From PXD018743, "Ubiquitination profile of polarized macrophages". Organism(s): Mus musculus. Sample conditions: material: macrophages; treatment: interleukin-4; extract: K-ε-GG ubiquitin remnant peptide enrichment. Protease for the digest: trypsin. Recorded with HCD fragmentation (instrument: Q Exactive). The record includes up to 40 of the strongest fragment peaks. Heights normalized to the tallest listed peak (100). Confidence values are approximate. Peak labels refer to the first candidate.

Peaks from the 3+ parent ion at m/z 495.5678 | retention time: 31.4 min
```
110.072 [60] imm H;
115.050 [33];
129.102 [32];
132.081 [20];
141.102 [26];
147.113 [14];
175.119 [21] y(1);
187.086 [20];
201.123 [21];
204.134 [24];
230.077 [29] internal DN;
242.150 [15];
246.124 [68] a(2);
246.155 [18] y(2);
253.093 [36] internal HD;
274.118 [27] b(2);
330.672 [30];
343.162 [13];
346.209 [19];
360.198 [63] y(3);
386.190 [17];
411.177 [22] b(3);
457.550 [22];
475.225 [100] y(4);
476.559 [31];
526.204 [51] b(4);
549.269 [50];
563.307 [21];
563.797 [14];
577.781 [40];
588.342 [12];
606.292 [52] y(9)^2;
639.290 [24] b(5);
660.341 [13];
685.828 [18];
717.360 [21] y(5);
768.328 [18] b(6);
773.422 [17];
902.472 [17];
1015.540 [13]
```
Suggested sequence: SWHDIEK(+114.04)DNAR (99%)
Monoisotopic mass: 1483.6804 Da | Mass error: +0.8 ppm | Backbone bonds with an ion: 9 of 10 | Source protein: Protein transport protein Sec23B (Sec23b, Q9D662) | Neutral mass: 1483.682 Da | Order not fixed by the main ion series: S1-W2